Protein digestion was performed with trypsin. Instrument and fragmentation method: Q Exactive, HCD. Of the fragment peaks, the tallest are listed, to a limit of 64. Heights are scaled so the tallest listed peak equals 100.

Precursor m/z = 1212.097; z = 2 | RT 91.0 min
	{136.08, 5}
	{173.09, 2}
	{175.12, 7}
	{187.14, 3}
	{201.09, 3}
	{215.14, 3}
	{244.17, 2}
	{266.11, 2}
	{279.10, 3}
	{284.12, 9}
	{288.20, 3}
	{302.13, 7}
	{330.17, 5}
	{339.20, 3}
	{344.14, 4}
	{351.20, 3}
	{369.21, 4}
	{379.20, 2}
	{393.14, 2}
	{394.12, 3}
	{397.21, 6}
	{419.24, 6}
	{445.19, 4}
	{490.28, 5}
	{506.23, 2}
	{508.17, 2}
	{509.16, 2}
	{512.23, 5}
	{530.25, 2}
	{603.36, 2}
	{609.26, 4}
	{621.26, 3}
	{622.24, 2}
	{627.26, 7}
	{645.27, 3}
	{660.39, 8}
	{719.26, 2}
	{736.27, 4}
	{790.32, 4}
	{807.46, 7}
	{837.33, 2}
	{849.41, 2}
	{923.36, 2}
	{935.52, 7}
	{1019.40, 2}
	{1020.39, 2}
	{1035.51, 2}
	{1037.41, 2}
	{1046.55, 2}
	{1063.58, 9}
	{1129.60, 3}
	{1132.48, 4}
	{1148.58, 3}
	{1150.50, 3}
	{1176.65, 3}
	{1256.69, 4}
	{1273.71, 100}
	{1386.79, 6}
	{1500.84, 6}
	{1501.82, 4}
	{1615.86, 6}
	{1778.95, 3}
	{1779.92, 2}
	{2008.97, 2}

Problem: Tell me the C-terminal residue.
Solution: It is arginine (R).

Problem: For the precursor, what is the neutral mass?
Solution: Using (m/z − 1.00728) × 2, the mass is 2422.179 Da.

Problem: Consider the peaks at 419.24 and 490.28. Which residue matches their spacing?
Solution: The observed gap, 71.04, agrees with the residue mass of alanine (A), 71.04.

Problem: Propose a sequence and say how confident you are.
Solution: {"EATLDDYDNIPIQQFGLAMLR": "99%"}

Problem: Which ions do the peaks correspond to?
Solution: imm(Y) 136.08, a2+ 173.09, y1+ 175.12, internal TL-CO 187.14, b2+ 201.09, internal TL 215.14, internal DY 279.10, b3-H2O+ 284.12, y2+ 288.20, b3+ 302.13, internal TLD 330.17, internal PIQ 339.20, internal LDD 344.14, internal YDN 393.14, internal DDY 394.12, b4-H2O+ 397.21, y3+ 419.24, internal TLDD 445.19, y4+ 490.28, internal YDNI 506.23, internal DYDN 508.17, b5-H2O+ 512.23, b5+ 530.25, y5+ 603.36, b6-H2O+ 627.26, b6+ 645.27, y6+ 660.39, b7-H2O+ 790.32, y7+ 807.46, b8+ 923.36, y8+ 935.52, b9-H2O+ 1019.40, b9-NH3+ 1020.39, b9+ 1037.41, y9-NH3+ 1046.55, y9+ 1063.58, b10-H2O+ 1132.48, b10+ 1150.50, y10+ 1176.65, y11-NH3+ 1256.69, y11+ 1273.71, y12+ 1386.79, y13+ 1500.84, y14+ 1615.86, y17+ 2008.97

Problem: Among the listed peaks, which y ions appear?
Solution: y1, y2, y3, y4, y5, y6, y7, y8, y9, y10, y11, y12, y13, y14 and y17.